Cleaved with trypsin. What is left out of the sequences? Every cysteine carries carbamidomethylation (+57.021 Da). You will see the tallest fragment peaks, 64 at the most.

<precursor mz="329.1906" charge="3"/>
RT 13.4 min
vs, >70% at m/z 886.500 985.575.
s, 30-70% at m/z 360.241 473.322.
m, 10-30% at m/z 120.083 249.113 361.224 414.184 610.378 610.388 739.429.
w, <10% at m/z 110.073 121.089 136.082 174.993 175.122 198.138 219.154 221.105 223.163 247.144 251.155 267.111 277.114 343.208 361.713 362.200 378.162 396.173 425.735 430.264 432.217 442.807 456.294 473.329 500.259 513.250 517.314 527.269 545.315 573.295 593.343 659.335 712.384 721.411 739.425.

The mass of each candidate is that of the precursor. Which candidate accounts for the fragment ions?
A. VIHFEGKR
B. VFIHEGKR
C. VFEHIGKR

C.

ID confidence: very high, 99%
Fragment assignments:
110.073  imm. H
120.083  imm. F
121.089  imm. F 13C
175.122  y_1
219.154  a_2
247.144  b_2
267.111  internal EH
343.208  y_3-NH3
360.241  y_3
456.294  y_4-NH3
473.322  y_4
513.250  b_4
593.343  y_5-NH3
610.378  y_5
721.411  y_6-H2O
739.425  y_6
886.500  y_7